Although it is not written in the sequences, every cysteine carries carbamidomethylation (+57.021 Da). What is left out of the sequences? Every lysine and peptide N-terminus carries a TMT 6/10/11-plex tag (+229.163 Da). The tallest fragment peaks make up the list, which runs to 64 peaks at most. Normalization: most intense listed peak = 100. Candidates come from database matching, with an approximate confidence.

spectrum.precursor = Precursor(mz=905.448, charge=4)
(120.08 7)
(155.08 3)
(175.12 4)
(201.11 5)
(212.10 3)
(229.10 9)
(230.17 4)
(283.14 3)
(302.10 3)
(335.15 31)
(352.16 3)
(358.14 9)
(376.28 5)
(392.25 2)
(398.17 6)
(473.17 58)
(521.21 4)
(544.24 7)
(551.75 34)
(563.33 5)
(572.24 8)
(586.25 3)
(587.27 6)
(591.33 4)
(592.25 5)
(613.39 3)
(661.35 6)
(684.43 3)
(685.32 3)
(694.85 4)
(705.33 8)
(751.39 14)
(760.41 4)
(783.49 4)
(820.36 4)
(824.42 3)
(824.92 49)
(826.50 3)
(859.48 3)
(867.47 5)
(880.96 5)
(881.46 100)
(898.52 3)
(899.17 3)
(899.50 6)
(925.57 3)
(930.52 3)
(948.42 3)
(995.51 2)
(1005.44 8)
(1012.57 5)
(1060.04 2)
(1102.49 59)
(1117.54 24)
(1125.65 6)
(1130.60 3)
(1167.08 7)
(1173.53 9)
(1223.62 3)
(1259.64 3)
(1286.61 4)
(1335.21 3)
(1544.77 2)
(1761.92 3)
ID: VFDRPEGCPTLFIPMEDVLAPGGADLAADCR - 0.99
Modified residues: only the fixed ones | Chemical formula: C155[13C]4H249N40[15N]O49S3 | Calculated mass: 3617.7520 Da | Bond coverage: 19 of 30 | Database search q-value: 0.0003 | Protein's organism: Oceanidesulfovibrio marinus | Order not fixed by the main ion series: V1-D3, R4-T10, P14-M15, G23-A24, A28-D29
Peak annotations: 175.12 y1 +R | 335.15 y2 +C | 521.21 y4 +AD | 592.25 y5 +A | 705.33 y6 +L | 820.36 y7 +D | 948.42 y9 +GA | 1005.44 y10 +G | 1102.49 y11 +P | 551.75 y11++ | 1173.53 y12 +A | 587.27 y12++ | 1286.61 y13 +L | 591.33 b3 +VFD | 694.85 b10++ | 751.39 b11++ +L | 824.92 b12++ +F | 1761.92 b13 +I | 881.46 b13++ | 995.51 b15++ +PM | 1060.04 b16++ +E | 1117.54 b17++ +D | 1167.08 b18++ +V | 1223.62 b19++ +L | 155.08 internal PG | 201.11 internal PM-CO | 212.10 internal PGG | 229.10 internal PM | 283.14 internal APGG | 358.14 internal PME | 398.17 internal PGGAD | 473.17 internal PMED | 572.24 internal PMEDV | 685.32 internal PMEDVL | 120.08 Imm-F | 230.17 whole tag

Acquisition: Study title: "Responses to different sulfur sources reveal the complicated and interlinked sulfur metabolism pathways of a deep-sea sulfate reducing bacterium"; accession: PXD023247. The sample analysed here came from Oceanidesulfovibrio marinus. Protease used: trypsin. For these measurements the instrument was Q Exactive Plus and fragmentation was done by HCD.